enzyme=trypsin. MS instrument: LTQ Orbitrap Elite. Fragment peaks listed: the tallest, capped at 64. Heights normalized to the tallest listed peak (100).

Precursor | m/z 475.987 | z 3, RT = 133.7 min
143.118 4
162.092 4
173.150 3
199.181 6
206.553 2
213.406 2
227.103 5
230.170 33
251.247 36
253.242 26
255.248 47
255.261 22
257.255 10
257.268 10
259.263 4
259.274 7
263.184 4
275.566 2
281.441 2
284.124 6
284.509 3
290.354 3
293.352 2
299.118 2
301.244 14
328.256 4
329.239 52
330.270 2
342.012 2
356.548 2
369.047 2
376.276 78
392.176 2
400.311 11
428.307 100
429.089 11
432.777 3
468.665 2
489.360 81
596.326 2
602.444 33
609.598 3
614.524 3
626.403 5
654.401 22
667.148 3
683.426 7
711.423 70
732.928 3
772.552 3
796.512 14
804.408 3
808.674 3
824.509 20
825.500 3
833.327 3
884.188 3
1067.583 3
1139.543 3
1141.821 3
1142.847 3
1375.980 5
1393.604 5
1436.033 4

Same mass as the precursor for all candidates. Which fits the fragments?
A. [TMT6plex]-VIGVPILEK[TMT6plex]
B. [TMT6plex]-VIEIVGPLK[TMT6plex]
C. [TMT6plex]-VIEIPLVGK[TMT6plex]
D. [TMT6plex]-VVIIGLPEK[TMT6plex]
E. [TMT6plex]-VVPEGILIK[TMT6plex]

E. The matched b and y ions number 2 for A, 3 for B, 2 for C, 3 for D and 9 for E.

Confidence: 0.99
Peak assignments: internal PE 227.103 | cleaved tag 230.170 | internal PEG 284.124 | a1 301.244 | b1 329.239 | y1 376.276 | a2 400.311 | b2 428.307 | y2 489.360 | y3 602.444 | a4 626.403 | b4 654.401 | a5 683.426 | b5 711.423 | y5 772.552 | a6 796.512 | b6 824.509